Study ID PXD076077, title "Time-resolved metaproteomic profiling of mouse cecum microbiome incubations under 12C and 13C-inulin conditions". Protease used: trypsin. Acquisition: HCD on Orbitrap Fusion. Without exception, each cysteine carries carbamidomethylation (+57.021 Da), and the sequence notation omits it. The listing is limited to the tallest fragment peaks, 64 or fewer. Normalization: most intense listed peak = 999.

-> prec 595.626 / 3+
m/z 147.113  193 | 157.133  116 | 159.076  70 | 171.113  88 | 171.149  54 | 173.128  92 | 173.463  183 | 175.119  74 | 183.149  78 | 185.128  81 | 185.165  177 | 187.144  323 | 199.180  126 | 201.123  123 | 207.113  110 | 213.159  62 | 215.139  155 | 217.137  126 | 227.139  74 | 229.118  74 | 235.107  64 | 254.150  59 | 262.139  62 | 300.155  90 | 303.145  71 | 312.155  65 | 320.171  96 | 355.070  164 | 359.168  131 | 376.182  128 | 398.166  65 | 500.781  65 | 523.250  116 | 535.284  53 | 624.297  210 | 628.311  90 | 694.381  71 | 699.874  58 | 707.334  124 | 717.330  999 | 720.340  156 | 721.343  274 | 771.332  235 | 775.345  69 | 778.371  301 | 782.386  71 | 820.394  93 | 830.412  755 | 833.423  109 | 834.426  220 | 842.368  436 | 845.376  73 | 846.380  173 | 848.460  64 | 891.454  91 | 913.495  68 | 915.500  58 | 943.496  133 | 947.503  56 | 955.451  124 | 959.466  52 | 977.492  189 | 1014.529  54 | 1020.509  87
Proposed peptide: YRPNADIIAM[+15.9949]TFNDK
Confidence: firm
Runners-up: -
Calculated monoisotopic mass: 1783.8563 Da; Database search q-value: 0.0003; Order not shown by the fragments: Y1-R2, P3-D6
Explained peaks:
b6: 717.330
b7: 830.412
y7: 842.368
y7-CH4SO: 778.371
y6: 771.332
y5: 624.297
y1: 147.113
b8: 943.496
b6++: 359.168
y3: 376.182
y8: 955.451
y6-CH4SO: 707.334
internal-DI-CO: 201.123
y4: 523.250
internal-IA-CO: 157.133
b2: 320.171
y8-CH4SO: 891.454
internal-ADI: 300.155
internal-IA: 185.128
internal-DI: 229.118
b2-NH3: 303.145
internal-PNAD: 398.166
y2: 262.139
a8: 915.500
b9: 1014.529